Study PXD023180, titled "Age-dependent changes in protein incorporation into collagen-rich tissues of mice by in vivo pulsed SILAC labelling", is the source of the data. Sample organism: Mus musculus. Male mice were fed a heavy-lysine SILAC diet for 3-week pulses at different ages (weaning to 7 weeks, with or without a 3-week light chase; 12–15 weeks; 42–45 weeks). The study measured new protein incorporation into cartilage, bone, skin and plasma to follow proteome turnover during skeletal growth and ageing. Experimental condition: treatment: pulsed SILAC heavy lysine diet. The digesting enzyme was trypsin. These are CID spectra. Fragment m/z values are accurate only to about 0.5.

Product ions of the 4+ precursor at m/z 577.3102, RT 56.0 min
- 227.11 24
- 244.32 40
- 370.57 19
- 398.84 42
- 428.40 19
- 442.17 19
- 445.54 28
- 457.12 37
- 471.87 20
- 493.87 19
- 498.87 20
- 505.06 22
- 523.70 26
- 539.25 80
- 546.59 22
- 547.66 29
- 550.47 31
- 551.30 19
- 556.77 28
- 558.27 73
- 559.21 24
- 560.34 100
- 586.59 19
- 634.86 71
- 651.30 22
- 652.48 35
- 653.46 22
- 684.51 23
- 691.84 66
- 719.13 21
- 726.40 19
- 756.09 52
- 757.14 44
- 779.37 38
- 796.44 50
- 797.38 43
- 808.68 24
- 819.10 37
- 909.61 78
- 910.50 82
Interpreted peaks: 539.25 is y4; 652.48 is y5 +L; 370.57 is y6²⁺ +S; 796.44 is y7 +G; 398.84 is y7²⁺; 684.51 is y12²⁺; 691.84 is b12²⁺; 756.09 is b13²⁺ +E; 523.70 is b14³⁺ +G; 634.86 is y11²⁺ or b11²⁺
Peptide call: AK[Label:13C(6)]TK[Label:13C(6)]LEQQVDDLEGSLEQEK[Label:13C(6)]
Reliability: very likely, 90%
Matched intensity: 31% | Bond coverage: 6 of 19 | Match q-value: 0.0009 | Neutral mass: 2305.212 Da | Order not shown by the fragments: A1-Q8, V9-L12, E17-K20